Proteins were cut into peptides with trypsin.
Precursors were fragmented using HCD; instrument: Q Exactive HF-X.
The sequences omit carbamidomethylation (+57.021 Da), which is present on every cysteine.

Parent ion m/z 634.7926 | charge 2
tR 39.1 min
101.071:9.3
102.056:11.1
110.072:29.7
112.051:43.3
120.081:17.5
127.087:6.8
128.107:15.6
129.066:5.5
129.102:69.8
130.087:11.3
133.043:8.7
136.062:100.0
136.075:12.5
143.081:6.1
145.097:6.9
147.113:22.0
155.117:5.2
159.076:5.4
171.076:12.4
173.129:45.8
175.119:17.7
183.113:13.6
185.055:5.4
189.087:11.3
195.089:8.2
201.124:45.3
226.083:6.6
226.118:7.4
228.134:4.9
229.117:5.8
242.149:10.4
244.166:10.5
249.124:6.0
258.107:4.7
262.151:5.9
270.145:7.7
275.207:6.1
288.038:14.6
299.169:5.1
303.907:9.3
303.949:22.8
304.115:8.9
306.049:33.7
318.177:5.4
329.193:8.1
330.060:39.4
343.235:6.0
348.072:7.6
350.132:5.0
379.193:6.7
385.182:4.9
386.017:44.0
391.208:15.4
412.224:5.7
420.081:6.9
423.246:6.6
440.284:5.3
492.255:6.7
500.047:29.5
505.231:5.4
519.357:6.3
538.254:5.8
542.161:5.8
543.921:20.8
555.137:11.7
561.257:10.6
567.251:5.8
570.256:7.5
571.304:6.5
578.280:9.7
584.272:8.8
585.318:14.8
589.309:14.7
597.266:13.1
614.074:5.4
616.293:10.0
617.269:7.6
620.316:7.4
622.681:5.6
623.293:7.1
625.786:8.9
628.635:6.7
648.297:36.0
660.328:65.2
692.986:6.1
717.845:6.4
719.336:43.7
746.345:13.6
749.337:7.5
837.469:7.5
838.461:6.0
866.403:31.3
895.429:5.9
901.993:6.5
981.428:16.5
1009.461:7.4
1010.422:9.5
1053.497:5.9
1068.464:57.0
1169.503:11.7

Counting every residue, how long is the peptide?
The peptide is 11 residues long.

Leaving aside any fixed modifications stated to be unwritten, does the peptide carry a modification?
Nope.

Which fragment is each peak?
175.119 = y1 | 648.297 = y5 | 719.336 = y6 | 866.403 = y7 | 981.428 = y8 | 1068.464 = y9 | 1169.503 = y10 | 201.124 = b2 | 183.113 = b2-H2O | 270.145 = b3-H2O | 173.129 = a2 | 625.786 = precursor-H2O(2+) | 304.115 = internal-TSD | 101.071 = immonium Q | 102.056 = immonium E | 120.081 = immonium F

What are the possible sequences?
VTSDFASEQER
Chance of being right: 99%

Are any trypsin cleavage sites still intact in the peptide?
Count: 0.

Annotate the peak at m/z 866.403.
m/z 866.403 is labelled y7, which refers to the last 7 residues (FASEQER), charge 1+.

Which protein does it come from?
Nesprin-2 (Syne2, Q6ZWQ0), residues 1136 to 1146.

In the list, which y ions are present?
y1, y5, y6, y7, y8, y9 and y10.